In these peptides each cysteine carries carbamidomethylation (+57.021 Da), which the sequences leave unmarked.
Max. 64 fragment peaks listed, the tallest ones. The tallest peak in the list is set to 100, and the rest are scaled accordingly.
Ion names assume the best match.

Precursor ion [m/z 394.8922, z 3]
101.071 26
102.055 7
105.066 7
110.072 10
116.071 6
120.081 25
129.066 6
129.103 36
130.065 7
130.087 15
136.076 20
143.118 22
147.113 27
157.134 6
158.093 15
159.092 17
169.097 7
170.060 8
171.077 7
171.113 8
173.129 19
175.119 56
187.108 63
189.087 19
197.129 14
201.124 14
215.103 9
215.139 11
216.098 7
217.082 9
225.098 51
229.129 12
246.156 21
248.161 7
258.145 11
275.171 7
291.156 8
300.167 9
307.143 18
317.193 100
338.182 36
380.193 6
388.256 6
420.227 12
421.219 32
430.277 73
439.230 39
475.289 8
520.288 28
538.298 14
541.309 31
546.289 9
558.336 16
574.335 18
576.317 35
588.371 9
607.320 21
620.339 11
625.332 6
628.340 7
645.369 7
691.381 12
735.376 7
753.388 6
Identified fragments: 175.119 y1 +R, 246.156 y2 +A, 317.193 y3 +A, 430.277 y4 +I, 558.336 y5 +Q, 645.369 y6 +S, 225.098 b2 +SH, 338.182 b3 +L, 439.230 b4 +T, 538.298 b5 +V, 625.332 b6 +S, 753.388 b7 +Q, 158.093 y1-NH3, 229.129 y2-NH3, 300.167 y3-NH3, 541.309 y5-NH3, 628.340 y6-NH3, 421.219 b4-H2O, 520.288 b5-H2O, 607.320 b6-H2O, 735.376 b7-H2O, 169.097 internal VS-H2O, 173.129 internal TV-CO, 187.108 internal VS, 197.129 internal LT-H2O, 201.124 internal TV, 215.139 internal LT, 216.098 internal SQ, 101.071 Imm-Q, 110.072 Imm-H
Peptide matches: {"SHLTVSQIAAR": "99%"}
Molecular formula: C50H87N17O16
Share of listed intensity explained: 63%
Bond coverage: 9 of 10
Measured neutral mass: 1181.655 Da
Order not shown by the fragments: S1-H2

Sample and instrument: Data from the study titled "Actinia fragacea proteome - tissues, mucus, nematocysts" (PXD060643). The material is from Actinia fragacea. Sample details: extract: SDT buffer protein extract, trypsin digest. The peptides come from proteins digested with trypsin. How were the spectra acquired? On Q Exactive HF, using HCD.